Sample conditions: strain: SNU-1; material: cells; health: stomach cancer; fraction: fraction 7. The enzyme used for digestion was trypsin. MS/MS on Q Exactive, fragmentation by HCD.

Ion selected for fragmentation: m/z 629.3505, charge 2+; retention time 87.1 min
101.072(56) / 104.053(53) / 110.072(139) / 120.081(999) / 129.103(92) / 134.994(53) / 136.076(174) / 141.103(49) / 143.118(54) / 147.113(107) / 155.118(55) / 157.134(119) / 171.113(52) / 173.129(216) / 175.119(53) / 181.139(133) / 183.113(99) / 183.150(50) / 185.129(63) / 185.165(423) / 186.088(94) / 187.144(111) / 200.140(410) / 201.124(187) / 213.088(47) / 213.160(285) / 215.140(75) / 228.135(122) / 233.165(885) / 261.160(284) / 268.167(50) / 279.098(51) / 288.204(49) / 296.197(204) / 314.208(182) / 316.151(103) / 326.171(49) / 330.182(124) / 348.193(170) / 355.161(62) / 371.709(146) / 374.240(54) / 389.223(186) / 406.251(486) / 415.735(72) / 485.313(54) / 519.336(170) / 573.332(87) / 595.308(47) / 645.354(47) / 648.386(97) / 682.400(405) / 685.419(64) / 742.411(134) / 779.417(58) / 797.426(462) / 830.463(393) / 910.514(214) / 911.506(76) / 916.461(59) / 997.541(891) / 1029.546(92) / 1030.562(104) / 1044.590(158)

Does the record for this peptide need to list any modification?
Yes: a heavy SILAC label on R10.

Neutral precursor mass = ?
1256.686 Da, obtained as 2 × (m/z − 1.00728).

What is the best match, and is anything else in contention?
FLSLDYIPQR(+6.02)
Certainty: almost certain

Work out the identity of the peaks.
y1: 181.139
y3: 406.251
y4: 519.336
y5: 682.400
y6: 797.426
y7: 910.514
y8: 997.541
b2: 261.160
b3: 348.193
y3-17: 389.223
y6-18: 779.417
b3-18: 330.182
a2: 233.165
internal LS-28: 173.129
internal LS-18: 183.113
internal LS: 201.124
internal DY: 279.098
internal LSL-18: 296.197
internal LSL: 314.208
internal SLD: 316.151
imm(Q): 101.072
imm(F): 120.081
imm(Y): 136.076

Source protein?
Caspase-8 (CASP8, Q14790), residues 24 to 33.

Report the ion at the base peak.
The peak at m/z 120.081 belongs to imm(F), i.e. the immonium ion of phenylalanine.

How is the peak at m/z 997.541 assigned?
The peak at m/z 997.541 is y8: the last 8 residues (SLDYIPQR), charge 1+.

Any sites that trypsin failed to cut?
No site was missed.